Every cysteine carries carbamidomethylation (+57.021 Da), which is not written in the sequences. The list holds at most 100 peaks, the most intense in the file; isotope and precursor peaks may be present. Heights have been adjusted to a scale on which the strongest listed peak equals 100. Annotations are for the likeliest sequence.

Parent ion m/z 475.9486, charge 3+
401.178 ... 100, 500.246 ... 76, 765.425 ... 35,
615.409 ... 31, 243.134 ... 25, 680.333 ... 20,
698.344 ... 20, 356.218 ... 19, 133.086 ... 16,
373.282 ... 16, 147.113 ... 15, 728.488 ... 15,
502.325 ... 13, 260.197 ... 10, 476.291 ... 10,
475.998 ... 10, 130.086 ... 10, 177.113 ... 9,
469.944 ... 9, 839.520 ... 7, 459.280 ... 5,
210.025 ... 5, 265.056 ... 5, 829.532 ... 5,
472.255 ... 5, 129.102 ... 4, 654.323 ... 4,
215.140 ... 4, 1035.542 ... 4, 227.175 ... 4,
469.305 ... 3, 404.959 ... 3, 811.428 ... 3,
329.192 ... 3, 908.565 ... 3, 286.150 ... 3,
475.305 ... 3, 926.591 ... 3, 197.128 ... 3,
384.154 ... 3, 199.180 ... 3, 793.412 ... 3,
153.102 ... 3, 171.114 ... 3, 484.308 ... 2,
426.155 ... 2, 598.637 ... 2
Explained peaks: y1 = 147.113 | y2 = 260.197 | y3 = 373.282 | y4 = 502.325 | y5 = 615.409 | y6 = 728.488 | y7 = 829.532 | y8 = 926.591 | b2 = 286.150 | b3 = 401.178 | b4 = 500.246 | b6 = 698.344 | b7 = 811.428 | y1-H2O = 129.102 | y1-NH3 = 130.086 | y4-H2O = 484.308 | y8-H2O = 908.565 | b3-NH3 = 384.154 | b6-H2O = 680.333 | b7-H2O = 793.412 | b9-H2O = 1035.542 | precursor-H2O^3+ = 469.944 | VP internal = 197.128 | IL-CO internal = 199.180 | TI internal = 215.140 | IL internal = 227.175 | LE internal = 243.134 | ILE internal = 356.218 | ILEL internal = 469.305
Candidate sequences: {"REDVPTILELIK": "very strong"}
Modified residues: none
Chemical formula: C64H112N16O20
Monoisotopic mass: 1424.8239 Da
Error: +0.1 ppm
Explained intensity: 77%
Source protein: N-acetyltransferase domain-containing protein (BJF96_g5556, A0A2J8F955)
Protein positions: 11-22
Order not fixed by the main ion series: R1-E2

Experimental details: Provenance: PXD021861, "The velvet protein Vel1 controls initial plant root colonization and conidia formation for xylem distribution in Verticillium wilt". Material from Verticillium dahliae JR2 was analysed. The sample: strain: JR2; material: mycelium; medium: potato dextrose medium; time: 72 h growth; extract: GFP-Trap affinity pull-down. Digestion enzyme: trypsin. Analysis was carried out on Q Exactive HF. Fragments with a clear isotope pattern were recalculated as singly charged ions.